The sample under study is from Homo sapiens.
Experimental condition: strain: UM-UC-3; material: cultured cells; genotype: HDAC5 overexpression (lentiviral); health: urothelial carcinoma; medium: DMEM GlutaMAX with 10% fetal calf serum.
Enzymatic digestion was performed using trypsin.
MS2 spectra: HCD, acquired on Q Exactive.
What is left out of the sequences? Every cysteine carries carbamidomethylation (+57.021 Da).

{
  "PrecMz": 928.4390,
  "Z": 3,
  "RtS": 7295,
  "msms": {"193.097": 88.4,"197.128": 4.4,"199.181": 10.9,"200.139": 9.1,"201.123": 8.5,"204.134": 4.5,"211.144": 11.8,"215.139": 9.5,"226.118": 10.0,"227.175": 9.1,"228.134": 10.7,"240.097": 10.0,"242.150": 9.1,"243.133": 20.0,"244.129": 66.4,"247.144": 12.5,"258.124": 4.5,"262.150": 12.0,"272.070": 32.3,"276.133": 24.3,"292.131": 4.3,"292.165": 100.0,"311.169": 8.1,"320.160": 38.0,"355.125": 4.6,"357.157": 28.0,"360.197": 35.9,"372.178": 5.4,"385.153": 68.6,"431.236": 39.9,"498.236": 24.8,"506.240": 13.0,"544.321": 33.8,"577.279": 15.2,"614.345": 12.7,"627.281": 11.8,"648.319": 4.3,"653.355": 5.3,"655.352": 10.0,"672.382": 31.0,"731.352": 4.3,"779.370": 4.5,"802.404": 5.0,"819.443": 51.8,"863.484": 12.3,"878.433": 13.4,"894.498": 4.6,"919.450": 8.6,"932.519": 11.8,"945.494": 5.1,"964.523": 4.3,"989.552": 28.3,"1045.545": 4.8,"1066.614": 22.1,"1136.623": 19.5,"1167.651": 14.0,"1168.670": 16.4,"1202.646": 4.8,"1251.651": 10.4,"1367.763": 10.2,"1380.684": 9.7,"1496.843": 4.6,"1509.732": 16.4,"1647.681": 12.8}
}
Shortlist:
- CQ[-17.0265]ILEEQDFKEEDFGLFQLAGQR | 75%
Neutral mass: 2782.295 Da
Identified fragments: {"y3": 360.197, "y4": 431.236, "y5": 544.321, "y6": 672.382, "y7": 819.443, "y8": 932.519, "y9": 989.552, "y10": 1136.623, "y11": 1251.651, "y12": 1380.684, "y13": 1509.732, "b2": 272.070, "b3": 385.153, "b4": 498.236, "b5": 627.281, "b13": 1647.681, "y6-NH3": 655.352, "a3": 357.157, "internal IL-CO": 199.181, "internal LE-CO": 215.139, "internal IL": 227.175, "internal QL": 242.150, "internal LE": 243.133, "internal FQ": 276.133, "internal LEE": 372.178}